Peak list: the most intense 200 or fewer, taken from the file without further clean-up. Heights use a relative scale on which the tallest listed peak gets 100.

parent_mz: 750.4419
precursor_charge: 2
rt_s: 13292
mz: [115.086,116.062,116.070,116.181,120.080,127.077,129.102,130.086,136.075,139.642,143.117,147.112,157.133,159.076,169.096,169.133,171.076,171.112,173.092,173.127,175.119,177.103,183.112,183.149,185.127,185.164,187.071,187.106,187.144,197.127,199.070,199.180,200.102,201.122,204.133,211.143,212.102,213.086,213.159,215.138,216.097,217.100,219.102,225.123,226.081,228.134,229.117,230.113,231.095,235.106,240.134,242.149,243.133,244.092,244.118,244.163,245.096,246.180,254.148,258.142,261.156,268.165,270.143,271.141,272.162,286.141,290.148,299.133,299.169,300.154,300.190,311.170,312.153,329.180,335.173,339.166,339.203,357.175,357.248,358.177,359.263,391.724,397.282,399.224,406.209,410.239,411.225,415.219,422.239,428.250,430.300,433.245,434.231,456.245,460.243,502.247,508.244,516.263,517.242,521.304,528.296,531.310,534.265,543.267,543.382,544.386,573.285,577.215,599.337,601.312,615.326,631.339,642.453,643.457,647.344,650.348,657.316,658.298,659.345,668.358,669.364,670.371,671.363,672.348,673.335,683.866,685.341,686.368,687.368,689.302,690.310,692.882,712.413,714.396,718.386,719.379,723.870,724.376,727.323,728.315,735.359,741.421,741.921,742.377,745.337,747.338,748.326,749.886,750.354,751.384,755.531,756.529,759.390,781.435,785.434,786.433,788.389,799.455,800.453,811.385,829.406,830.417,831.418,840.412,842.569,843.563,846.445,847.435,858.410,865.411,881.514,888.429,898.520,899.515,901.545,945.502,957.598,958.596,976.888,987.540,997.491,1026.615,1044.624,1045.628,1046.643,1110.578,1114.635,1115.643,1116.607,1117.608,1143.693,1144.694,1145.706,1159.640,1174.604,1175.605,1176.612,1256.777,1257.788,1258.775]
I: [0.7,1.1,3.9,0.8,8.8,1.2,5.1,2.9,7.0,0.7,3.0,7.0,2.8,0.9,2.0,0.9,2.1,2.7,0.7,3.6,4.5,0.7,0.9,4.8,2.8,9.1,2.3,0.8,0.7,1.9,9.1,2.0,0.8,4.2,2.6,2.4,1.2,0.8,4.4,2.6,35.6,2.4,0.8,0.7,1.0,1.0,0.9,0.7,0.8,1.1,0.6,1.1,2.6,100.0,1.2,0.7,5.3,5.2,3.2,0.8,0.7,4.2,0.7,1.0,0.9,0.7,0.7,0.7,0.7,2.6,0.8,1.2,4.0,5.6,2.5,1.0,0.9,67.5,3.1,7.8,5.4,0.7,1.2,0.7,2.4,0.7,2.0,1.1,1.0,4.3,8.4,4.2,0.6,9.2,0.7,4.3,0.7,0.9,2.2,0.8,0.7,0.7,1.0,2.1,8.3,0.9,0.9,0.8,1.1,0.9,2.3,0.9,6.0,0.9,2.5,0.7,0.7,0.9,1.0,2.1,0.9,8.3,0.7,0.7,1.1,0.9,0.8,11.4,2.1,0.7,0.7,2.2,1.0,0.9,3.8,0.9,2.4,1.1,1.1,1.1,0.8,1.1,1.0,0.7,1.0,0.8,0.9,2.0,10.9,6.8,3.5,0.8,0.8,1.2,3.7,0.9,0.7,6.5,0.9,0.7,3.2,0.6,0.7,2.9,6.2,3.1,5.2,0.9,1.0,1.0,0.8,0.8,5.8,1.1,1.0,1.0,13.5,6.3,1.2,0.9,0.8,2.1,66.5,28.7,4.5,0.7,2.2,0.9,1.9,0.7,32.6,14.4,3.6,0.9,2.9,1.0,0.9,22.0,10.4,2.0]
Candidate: (+57.02)-GELVSDSLVLAIVK
Match confidence: long shot, 30%
Competing matches: GE(+57.02)LVSDSLVLAIVK (long shot, 10%); anything else (toss-up, 60%)
Observed mass: 1498.869 Da
Matched peaks for the first candidate: 129.102 is y1-H2O, 130.086 is y1-NH3, 147.112 is y1, 157.133 is int. LA-CO, 169.096 is int. VS-H2O, 173.127 is int. SL-CO, 183.112 is int. SL-H2O, 185.127 is int. LA, 185.164 is int. LV-CO, 187.106 is int. VS, 201.122 is int. SL, 213.159 is int. LV, 215.138 is int. EL-CO, 216.097 is a2, 217.100 is a2 isotope, 225.123 is int. EL-H2O, 226.081 is b2-H2O, 243.133 is int. EL, 244.092 is b2, 245.096 is b2 isotope, 246.180 is y2, 300.190 is int. LVS, 329.180 is a3, 339.166 is b3-H2O, 357.175 is b3, 358.177 is b3 isotope, 359.263 is y3, 397.282 is int. LVLA, 415.219 is int. LVSD, 428.250 is a4, 430.300 is y4, 456.245 is b4, 543.382 is y5, 544.386 is y5 isotope, 642.453 is y6, 643.457 is y6 isotope, 658.298 is b6, 727.323 is b7-H2O, 741.421 is p-H2O 2+, 741.921 is p-H2O 2+ isotope, 745.337 is b7, 755.531 is y7, 756.529 is y7 isotope, 830.417 is a8, 840.412 is b8-H2O, 842.569 is y8, 858.410 is b8, 957.598 is y9, 958.596 is y9 isotope, 1026.615 is y10-H2O, 1044.624 is y10, 1045.628 is y10 isotope, 1143.693 is y11, 1144.694 is y11 isotope, 1145.706 is y11 2nd isotope, 1256.777 is y12, 1257.788 is y12 isotope

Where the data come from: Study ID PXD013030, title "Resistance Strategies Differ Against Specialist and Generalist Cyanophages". Sample details: organism: Synechococcus; treatment: cyanophage infection. Proteolysis was carried out with trypsin. Instrument: Q Exactive (fragmentation by HCD).